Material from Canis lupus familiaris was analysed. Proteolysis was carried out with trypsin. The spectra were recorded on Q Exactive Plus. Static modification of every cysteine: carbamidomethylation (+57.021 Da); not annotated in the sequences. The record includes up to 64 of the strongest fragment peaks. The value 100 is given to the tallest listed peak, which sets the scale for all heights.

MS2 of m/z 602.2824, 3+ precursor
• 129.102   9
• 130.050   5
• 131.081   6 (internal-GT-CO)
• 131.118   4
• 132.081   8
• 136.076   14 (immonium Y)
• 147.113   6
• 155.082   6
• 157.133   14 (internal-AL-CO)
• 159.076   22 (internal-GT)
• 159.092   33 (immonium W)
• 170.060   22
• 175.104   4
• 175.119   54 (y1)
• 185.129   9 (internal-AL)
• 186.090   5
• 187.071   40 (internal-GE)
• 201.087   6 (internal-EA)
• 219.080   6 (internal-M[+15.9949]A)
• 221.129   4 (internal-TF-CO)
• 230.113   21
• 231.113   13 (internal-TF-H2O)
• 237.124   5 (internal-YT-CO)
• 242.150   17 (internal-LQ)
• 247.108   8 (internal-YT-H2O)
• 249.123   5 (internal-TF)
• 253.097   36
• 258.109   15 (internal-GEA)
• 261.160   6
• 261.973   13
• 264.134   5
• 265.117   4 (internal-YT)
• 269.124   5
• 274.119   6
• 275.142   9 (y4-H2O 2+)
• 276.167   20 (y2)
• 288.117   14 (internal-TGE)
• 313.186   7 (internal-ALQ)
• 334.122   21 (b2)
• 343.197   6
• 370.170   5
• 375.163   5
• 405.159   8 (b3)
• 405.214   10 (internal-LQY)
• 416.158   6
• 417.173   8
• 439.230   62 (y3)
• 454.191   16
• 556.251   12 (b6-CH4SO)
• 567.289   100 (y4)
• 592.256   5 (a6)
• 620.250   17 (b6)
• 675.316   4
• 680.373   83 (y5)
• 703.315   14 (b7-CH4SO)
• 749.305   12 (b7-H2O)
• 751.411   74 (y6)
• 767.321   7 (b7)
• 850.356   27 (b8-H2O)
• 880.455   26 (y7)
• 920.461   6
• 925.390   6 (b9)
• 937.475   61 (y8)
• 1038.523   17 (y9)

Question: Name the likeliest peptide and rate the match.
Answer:
- WM[+15.9949]AGGTFTGEALQYTR [0.99]

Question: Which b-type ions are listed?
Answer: b2, b3, b6, b7 and b9.

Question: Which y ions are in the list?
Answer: y1, y2, y3, y4, y5, y6, y7, y8 and y9.